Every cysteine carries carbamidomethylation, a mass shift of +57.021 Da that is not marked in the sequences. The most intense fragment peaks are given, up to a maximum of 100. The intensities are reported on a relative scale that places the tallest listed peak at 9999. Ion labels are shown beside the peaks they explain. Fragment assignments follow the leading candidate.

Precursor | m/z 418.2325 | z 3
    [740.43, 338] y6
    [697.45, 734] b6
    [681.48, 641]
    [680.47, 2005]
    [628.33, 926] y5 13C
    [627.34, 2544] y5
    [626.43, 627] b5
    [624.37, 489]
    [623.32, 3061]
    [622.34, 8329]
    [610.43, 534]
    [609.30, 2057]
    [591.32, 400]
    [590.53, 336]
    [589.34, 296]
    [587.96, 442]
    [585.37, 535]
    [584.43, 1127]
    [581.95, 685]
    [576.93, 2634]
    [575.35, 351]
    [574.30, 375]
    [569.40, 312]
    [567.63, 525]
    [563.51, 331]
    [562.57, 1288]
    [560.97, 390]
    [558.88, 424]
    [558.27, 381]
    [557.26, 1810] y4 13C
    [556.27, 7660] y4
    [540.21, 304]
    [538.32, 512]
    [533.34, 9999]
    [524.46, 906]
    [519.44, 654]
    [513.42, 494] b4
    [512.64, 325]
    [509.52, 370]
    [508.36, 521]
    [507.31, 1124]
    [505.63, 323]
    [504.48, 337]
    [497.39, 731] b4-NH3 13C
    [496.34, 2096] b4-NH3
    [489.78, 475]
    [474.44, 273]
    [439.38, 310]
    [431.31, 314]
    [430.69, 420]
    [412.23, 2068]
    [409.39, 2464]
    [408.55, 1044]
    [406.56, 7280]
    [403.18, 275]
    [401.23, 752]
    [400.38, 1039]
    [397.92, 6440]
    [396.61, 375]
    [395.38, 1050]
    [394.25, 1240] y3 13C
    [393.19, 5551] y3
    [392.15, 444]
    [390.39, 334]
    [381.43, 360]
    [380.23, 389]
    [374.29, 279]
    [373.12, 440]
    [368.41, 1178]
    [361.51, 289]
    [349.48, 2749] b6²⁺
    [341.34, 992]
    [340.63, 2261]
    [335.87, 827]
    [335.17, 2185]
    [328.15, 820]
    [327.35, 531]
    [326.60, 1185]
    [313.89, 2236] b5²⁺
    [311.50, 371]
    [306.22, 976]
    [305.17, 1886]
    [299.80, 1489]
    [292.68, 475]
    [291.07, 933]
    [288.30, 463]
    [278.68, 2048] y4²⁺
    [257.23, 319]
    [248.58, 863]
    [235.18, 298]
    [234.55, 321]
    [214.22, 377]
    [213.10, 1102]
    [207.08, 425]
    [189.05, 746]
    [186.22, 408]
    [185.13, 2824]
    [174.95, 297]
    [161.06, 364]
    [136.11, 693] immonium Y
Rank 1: KRVEIAYSMR (99%)
Chemical formula: C54H93N17O15S
Calculated mass: 1251.6758 Da
Precursor error: -0.1 ppm
Intensity explained: 25%
Backbone bonds with an ion: 4 of 9
Measured neutral mass: 1251.676 Da
Residues whose order the peaks leave open: K1-E4, S8-R10

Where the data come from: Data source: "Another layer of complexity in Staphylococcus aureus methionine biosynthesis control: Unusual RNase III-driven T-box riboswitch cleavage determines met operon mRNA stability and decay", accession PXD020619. Species of origin: Staphylococcus aureus subsp. aureus str. Newman. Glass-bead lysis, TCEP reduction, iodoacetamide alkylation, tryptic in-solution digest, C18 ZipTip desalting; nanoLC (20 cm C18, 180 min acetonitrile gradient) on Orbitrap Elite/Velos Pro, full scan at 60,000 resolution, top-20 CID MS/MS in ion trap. The sample: strain: Newman; material: cells; medium: chemically defined medium without methionine; treatment: methionine addition after methionine deprivation; dose: 10 mM methionine; time: 240 min after methionine addition; method: Orbitrap Elite, label-free. The proteins had been digested by trypsin. Frag. method: CID. Low-resolution MS/MS; allow 0.5 m/z on fragment masses.